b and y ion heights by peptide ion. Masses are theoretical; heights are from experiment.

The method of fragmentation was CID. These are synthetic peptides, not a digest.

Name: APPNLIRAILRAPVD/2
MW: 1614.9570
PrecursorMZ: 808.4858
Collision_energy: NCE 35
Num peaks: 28
330.166 82 y(3)
401.203 82 y(4)
417.253 20 b(8)(2+)
473.795 41 b(9)(2+)
493.277 61 b(5)
530.337 41 b(10)(2+)
557.304 102 y(5)
562.351 41 y(10)(2+)
606.361 82 b(6)
608.388 999 b(11)(2+)
618.893 102 y(11)(2+)
643.906 347 b(12)(2+)
670.388 102 y(6)
675.914 82 y(12)(2+)
692.433 184 b(13)(2+)
724.441 632 y(13)(2+)
741.967 734 b(14)(2+)
762.462 204 b(7)
772.967 245 y(14)(2+)
783.472 122 y(7)
833.499 61 b(8)
854.509 204 y(8)
946.583 163 b(9)
1010.611 20 y(9)
1059.667 163 b(10)
1123.695 41 y(10)
1215.768 20 b(11)
1350.822 20 y(12)

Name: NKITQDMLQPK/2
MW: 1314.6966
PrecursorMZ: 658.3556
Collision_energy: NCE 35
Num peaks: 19
243.145 120 b(2)
244.166 220 y(2)
293.171 20 b(5)(2+)
356.229 300 b(3)
372.224 50 y(3)
457.277 70 b(4)
472.747 20 b(8)(2+)
485.308 40 y(4)
585.336 60 b(5)
601.334 60 y(10)(2+)
616.349 230 y(5)
700.362 130 b(6)
731.376 130 y(6)
831.403 50 b(7)
859.434 140 y(7)
944.487 140 b(8)
960.482 999 y(8)
1072.546 440 b(9)
1073.566 799 y(9)

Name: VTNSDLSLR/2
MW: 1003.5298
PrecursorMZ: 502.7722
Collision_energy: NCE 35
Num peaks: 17
175.119 40 y(1)
201.123 300 b(2)
288.203 60 y(2)
315.166 30 b(3)
375.235 230 y(3)
402.198 70 b(4)
402.714 170 y(7)(2+)
453.238 170 y(8)(2+)
488.319 220 y(4)
517.225 100 b(5)
603.346 230 y(5)
630.309 70 b(6)
690.378 270 y(6)
717.341 20 b(7)
804.421 999 y(7)
830.425 20 b(8)
905.469 110 y(8)

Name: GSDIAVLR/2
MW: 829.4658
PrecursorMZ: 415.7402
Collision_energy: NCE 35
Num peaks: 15
145.061 40 b(2)
175.119 260 y(1)
229.658 30 y(4)(2+)
260.088 90 b(3)
286.200 30 y(5)(2+)
288.203 240 y(2)
343.713 80 y(6)(2+)
373.172 539 b(4)
387.271 659 y(3)
444.209 280 b(5)
458.309 999 y(4)
543.277 160 b(6)
571.393 170 y(5)
656.361 90 b(7)
686.420 190 y(6)